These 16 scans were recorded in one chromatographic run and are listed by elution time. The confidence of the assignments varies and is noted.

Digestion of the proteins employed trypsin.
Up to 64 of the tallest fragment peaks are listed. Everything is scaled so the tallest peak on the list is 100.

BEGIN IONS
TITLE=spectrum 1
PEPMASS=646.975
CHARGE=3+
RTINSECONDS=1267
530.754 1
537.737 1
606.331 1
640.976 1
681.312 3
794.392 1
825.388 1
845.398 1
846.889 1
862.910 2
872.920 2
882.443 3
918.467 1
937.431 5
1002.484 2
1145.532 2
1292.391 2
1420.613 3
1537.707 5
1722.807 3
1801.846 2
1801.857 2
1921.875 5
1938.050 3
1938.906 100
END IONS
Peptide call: HGGPFANIAHGC[+57.0215]NSVTATK - 90%
Stretches of unproven order: G3-N7, A9-H10, G11-S14, V15-K19
Ions assigned: y9 937.431 | y11 1145.532 | y17^2+ 872.920 | y18 1801.857 | b7 681.312 | b8 794.392 | b10 1002.484 | b14 1420.613 | precursor-H2O^3+ 640.976 | precursor 1938.906

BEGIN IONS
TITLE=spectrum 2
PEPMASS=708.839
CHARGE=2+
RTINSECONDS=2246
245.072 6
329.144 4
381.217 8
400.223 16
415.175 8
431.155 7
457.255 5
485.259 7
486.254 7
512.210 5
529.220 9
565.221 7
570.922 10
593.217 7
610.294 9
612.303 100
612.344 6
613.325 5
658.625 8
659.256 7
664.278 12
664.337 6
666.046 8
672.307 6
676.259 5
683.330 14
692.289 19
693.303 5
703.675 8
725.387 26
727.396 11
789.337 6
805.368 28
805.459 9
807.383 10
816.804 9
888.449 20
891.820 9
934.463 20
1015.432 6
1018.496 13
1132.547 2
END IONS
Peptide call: NAVDEYIPDPQR - 85%
Stretches of unproven order: N1-E5, P8-D9, P10-R12
Ions assigned: y3 400.223 | y5 612.303 | y6 725.387 | y7 888.449 | b5 529.220 | b6 692.289 | b7 805.368 | int AVDE 415.175

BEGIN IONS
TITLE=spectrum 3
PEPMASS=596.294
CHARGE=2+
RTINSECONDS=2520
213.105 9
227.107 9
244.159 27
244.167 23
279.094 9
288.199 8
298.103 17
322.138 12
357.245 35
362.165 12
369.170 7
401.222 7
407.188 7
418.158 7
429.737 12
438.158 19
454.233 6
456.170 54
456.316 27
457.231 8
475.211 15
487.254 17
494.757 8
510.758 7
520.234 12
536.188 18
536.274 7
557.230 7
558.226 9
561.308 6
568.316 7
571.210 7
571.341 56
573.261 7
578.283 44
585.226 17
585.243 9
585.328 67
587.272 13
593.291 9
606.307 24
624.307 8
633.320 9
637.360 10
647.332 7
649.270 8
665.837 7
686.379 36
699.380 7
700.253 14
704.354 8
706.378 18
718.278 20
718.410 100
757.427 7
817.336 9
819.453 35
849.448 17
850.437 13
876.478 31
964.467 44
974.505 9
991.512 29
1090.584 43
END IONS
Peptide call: EADGTFDVLPK - 99%
Stretches of unproven order: E1-A2, P10-K11
Ions assigned: y2 244.167 | y3 357.245 | y4 456.316 | y5 571.341 | y6 718.410 | y7 819.453 | y8 876.478 | y9 991.512 | y7-H2O^2+ 401.222 | y8-H2O^2+ 429.737 | y9-H2O^2+ 487.254 | b3-H2O 298.103 | b5-H2O 456.170 | b7-H2O 718.278 | b8-H2O 817.336

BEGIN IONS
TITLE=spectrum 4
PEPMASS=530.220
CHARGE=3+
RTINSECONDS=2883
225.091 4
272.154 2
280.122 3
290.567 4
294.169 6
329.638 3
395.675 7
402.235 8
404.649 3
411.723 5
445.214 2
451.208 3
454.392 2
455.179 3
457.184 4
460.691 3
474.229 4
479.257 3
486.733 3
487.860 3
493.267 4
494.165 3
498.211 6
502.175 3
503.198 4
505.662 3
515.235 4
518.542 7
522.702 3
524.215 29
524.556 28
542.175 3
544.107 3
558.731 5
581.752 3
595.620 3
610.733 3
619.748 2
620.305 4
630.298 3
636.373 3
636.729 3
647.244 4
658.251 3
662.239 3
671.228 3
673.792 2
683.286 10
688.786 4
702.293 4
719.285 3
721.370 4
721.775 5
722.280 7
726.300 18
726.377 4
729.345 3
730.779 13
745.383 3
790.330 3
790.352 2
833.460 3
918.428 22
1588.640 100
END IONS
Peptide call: unknown

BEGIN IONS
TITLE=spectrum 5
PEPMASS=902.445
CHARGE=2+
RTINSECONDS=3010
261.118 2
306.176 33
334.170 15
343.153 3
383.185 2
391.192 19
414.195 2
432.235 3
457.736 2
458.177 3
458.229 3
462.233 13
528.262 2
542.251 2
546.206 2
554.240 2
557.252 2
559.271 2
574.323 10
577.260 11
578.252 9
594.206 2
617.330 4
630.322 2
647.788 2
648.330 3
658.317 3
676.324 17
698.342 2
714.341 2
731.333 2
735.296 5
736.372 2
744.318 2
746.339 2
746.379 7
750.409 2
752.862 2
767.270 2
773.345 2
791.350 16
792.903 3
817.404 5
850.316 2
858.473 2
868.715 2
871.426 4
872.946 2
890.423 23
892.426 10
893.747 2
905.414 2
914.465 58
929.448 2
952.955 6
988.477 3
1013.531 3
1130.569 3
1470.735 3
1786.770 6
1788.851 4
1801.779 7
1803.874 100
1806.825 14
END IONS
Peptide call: [+57.0215]-YIGADVDVPAGDIGTGAR - 75%
Ions assigned: y6 574.323 | y8 746.379 | y9 817.404 | y10 914.465 | y10^2+ 457.736 | y11 1013.531 | y16 1470.735 | b2 334.170 | b3 391.192 | b4 462.233 | b5 577.260 | b6 676.324 | b7 791.350 | b8 890.423 | y15-H2O^2+ 698.342 | b6-H2O 658.317 | b7-H2O 773.345 | a2 306.176 | a6 648.330 | precursor 1803.874

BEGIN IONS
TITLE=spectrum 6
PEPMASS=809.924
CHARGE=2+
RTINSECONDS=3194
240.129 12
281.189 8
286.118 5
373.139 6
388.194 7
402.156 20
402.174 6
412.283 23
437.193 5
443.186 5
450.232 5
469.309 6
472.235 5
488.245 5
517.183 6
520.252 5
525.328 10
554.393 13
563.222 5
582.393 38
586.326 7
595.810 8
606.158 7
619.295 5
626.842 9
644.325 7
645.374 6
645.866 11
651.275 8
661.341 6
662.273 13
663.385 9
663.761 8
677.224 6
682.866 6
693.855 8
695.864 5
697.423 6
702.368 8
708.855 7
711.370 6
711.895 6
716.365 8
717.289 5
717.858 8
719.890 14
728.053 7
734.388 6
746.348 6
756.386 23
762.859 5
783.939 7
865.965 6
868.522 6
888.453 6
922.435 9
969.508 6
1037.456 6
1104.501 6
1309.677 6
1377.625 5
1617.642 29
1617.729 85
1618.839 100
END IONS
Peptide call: GKIIGIDLGTTNSC[+57.0215]VA - 60%
Ions assigned: y6 651.275 | y9 922.435 | y10 1037.456 | b5 469.309 | b6 582.393 | b7 697.423 | b13-H2O^2+ 626.842 | b15-H2O^2+ 756.386 | precursor 1618.839

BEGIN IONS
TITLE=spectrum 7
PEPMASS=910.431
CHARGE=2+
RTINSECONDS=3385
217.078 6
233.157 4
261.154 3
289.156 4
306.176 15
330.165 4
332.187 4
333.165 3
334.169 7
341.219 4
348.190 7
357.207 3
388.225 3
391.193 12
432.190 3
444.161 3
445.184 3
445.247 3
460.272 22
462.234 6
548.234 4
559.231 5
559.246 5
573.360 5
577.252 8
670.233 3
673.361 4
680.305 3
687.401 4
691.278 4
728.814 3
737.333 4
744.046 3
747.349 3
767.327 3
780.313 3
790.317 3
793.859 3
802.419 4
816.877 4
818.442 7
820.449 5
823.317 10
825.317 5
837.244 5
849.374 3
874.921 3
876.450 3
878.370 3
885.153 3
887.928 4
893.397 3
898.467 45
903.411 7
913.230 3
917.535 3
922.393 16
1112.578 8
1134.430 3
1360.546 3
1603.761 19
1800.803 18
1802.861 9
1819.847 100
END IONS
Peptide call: [+57.0215]-YIGADMDVPAGDIGVGGR - 75%
Ions assigned: y3 289.156 | y4 388.225 | y5 445.247 | y7 673.361 | y10 898.467 | y12 1112.578 | b2 334.169 | b3 391.193 | b4 462.234 | b5 577.252 | b7 823.317 | b8 922.393 | b5-H2O 559.246 | a2 306.176 | precursor 1819.847

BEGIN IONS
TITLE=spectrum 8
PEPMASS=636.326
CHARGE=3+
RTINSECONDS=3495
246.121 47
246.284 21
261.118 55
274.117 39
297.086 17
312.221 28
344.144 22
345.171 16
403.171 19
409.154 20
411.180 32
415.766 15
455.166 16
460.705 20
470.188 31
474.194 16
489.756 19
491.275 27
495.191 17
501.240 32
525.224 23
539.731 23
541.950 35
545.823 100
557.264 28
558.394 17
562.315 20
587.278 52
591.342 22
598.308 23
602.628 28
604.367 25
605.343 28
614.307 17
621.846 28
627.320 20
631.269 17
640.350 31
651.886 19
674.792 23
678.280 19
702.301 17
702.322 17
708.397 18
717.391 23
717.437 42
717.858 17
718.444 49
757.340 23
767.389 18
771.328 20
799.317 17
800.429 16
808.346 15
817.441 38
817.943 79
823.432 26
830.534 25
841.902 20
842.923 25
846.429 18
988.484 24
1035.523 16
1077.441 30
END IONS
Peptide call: [+43.0058]-MEAVLDDPYILITDKK - 80%
Ions assigned: y4 491.275 | y5 604.367 | y6 717.437 | y7 830.534 | y7^2+ 415.766 | y9^2+ 545.823 | y12^2+ 717.391 | b4 474.194 | b5 587.278 | b6 702.322 | b9 1077.441 | y12-H2O^2+ 708.397 | b7-H2O 799.317 | int LDD 344.144 | int TDK 345.171

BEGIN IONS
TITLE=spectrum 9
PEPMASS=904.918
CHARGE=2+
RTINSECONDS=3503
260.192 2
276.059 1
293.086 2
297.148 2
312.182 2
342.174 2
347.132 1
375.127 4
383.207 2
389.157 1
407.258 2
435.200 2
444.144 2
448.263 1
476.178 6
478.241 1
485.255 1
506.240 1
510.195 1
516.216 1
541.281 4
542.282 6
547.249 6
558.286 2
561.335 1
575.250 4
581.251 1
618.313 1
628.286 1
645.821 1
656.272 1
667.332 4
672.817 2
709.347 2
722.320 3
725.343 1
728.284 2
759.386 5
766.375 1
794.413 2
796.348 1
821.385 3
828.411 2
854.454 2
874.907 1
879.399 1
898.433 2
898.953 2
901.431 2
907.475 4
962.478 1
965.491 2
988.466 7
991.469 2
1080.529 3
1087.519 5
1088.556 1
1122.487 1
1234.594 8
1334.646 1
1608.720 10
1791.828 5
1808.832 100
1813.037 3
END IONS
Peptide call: SLC[+57.0215]DVFVNDAFGTAHR - 99%
Stretches of unproven order: S1-L2, C3-D4, N8-D9, A10-F11, G12-A14, H15-R16
Ions assigned: y2 312.182 | y5 541.281 | y7 759.386 | y9 988.466 | y10 1087.519 | y11 1234.594 | y12^2+ 667.332 | y14 1608.720 | b4 476.178 | b5 575.250 | b6 722.320 | b7 821.385 | y14-NH3^2+ 796.348 | precursor 1808.832

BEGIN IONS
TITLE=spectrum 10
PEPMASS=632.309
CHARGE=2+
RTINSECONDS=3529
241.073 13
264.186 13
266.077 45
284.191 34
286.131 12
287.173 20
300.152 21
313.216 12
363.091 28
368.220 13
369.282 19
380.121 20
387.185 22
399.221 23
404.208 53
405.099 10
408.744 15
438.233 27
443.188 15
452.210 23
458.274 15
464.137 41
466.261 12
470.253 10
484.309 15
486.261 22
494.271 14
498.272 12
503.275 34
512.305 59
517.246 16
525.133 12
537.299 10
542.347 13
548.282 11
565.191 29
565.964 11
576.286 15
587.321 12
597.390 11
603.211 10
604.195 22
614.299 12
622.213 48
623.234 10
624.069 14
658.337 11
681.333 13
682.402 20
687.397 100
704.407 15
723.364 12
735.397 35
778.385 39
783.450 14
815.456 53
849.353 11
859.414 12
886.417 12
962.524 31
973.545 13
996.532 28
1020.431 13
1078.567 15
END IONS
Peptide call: IIGIDLGTTNSC[+57.0215] - 99%
Taxon: Escherichia coli
Stretches of unproven order: I1-G3, I4-D5, L6-G7, S11-C12
Ions assigned: y2 266.077 | y3 380.121 | b3 284.191 | b5 512.305 | b7 682.402 | b8 783.450 | y3-NH3 363.091 | y4-NH3 464.137 | y5-NH3 565.191 | y6-NH3 622.213 | y8-H2O 849.353 | y10-NH3 1020.431 | a5 484.309 | int DLGT 387.185 | int IGID 399.221

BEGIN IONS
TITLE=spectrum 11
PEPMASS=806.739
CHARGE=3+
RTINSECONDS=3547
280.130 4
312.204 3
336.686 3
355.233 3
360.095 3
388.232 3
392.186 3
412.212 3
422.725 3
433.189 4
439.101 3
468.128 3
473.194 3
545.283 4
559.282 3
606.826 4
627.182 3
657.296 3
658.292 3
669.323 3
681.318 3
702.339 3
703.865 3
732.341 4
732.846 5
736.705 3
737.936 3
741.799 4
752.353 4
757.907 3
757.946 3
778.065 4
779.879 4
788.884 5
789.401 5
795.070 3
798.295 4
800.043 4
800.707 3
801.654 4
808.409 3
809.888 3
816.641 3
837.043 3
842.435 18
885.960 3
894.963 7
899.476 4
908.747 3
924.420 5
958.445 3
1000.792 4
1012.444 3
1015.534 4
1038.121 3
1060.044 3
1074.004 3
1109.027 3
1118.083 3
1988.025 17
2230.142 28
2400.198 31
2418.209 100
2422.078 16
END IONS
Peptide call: STGGGASLEFLEGKELPGVAAANDK - 30%
Ions assigned: y9 842.435 | y12^2+ 606.826 | y19 1988.025 | y23 2230.142 | b15^2+ 732.341 | b16^2+ 788.884 | y17-NH3^2+ 885.960 | b16-H2O^2+ 779.879 | precursor 2418.209 | b15^2+ iso1 732.846

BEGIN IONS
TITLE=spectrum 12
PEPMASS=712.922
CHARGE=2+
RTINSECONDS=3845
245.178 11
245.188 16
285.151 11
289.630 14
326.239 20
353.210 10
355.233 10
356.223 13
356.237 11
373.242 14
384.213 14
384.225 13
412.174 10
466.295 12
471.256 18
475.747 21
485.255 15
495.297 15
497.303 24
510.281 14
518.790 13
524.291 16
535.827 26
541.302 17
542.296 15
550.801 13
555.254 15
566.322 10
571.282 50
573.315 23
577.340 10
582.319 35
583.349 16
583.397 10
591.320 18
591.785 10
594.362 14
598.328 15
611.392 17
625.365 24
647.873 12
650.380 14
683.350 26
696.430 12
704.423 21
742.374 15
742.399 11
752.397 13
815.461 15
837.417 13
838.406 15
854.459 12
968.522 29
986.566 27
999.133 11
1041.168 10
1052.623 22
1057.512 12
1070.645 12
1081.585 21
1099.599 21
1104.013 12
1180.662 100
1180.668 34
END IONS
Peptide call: VILNGLGKDAAQII - 50%
Ions assigned: y2 245.188 | y3 373.242 | y8 815.461 | y11 1099.599 | b3 326.239 | b5 497.303 | b11 1052.623 | b12 1180.668 | y3-H2O 355.233 | y3-NH3 356.223 | y10-NH3 968.522 | y11-H2O 1081.585 | y11-H2O^2+ 541.302 | y12-NH3^2+ 598.328 | b7-NH3 650.380 | b12-NH3^2+ 582.319 | precursor-NH3^2+ 704.423 | int AAQI 384.225

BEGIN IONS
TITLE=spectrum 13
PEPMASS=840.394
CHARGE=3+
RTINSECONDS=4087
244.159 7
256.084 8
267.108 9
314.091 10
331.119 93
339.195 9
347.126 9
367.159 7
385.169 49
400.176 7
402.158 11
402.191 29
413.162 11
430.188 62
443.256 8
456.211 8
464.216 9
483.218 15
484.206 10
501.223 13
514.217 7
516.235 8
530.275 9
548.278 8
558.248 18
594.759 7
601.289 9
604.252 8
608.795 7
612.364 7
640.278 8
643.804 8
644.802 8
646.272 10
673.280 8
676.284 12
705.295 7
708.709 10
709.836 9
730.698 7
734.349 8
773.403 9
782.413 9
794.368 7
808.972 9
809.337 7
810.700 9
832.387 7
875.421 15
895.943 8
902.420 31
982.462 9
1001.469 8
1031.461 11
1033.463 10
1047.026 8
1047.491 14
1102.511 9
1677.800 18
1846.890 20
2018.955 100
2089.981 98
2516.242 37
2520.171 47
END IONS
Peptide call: TNDVAGDGTTTATVLAQ[+0.9840]AMVHEGMK - 90%
Stretches of unproven order: T1-D3, G8-T11, A12-L15, A18-H21, E22-K25
Ions assigned: y4 464.216 | y8 902.420 | y9 1031.461 | y9^2+ 516.235 | y10 1102.511 | y18 1846.890 | y20 2018.955 | y21 2089.981 | b3 331.119 | b4 430.188 | b5 501.223 | b6 558.248 | b7 673.280 | b11 1033.463 | y20-NH3^2+ 1001.469 | b4-NH3 413.162 | b5-H2O 483.218 | b5-NH3 484.206 | int HE 267.108

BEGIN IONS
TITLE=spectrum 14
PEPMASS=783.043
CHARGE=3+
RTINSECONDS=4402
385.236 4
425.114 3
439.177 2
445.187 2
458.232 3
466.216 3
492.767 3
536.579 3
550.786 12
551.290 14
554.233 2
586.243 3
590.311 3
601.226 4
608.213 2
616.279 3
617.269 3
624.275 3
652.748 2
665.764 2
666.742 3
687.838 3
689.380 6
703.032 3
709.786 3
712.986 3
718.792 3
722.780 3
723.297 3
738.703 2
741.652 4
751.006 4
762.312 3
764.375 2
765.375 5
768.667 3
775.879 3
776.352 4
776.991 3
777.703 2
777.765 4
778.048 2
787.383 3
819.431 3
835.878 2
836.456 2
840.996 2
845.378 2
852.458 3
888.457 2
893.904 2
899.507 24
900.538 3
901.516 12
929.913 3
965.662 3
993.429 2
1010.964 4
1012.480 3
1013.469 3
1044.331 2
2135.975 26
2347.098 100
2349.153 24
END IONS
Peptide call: IVNGEDAVPGSWPWQVSLQDK + a sodium ion in place of a proton (+21.982 Da) (site open) - 40%
Ions assigned: y5 590.311 | y6 689.380 | y9^2+ 550.786 | y13^2+ 764.375 | y18^2+ 1010.964 | y9^2+ iso1 551.290

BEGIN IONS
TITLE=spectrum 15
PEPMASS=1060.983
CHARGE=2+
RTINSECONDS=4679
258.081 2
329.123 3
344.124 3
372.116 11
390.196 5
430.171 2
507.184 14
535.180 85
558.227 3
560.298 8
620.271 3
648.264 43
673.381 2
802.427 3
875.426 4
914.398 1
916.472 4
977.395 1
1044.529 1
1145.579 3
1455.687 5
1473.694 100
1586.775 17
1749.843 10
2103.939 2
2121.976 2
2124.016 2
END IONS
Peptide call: C[+39.9949]DIYLPC[+57.0215]ATQNELGLDGAK - 70%
Ions assigned: y4 390.196 | y6 560.298 | y7 673.381 | y8 802.427 | y9 916.472 | y10 1044.529 | y11 1145.579 | y14 1473.694 | y15 1586.775 | y16 1749.843 | y16^2+ 875.426 | b3 372.116 | b4 535.180 | b5 648.264 | y14-H2O 1455.687 | a3 344.124 | a5 620.271 | int PC[+57.0215]A 329.123 | int PC[+57.0215]AT 430.171

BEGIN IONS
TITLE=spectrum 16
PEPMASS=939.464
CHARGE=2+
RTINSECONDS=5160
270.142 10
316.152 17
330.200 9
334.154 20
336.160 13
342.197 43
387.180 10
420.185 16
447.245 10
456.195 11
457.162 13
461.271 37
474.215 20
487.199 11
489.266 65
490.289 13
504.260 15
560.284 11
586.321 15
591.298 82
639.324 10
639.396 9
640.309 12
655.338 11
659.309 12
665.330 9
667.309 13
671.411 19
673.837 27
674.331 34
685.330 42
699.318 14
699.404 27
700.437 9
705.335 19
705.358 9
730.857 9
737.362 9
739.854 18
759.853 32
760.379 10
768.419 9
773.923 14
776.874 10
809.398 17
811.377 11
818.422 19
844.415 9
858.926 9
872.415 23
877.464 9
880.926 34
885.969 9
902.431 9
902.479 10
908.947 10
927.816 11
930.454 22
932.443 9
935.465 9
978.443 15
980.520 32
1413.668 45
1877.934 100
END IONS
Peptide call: IIDFPLSNC[+57.0215]INSGIDTV - 99%
Stretches of unproven order: I1-D3, S7-N8, D15-V17
Ions assigned: y3 334.154 | y4 447.245 | y5 504.260 | y6 591.298 | y7 705.335 | y8 818.422 | y9 978.443 | b3 342.197 | b4 489.266 | b5 586.321 | b6 699.404 | y3-H2O 316.152 | b7-H2O 768.419 | b13-H2O 1413.668 | a4 461.271 | a6 671.411 | precursor-H2O^2+ 930.454 | int PLSNC[+57.0215]I 685.330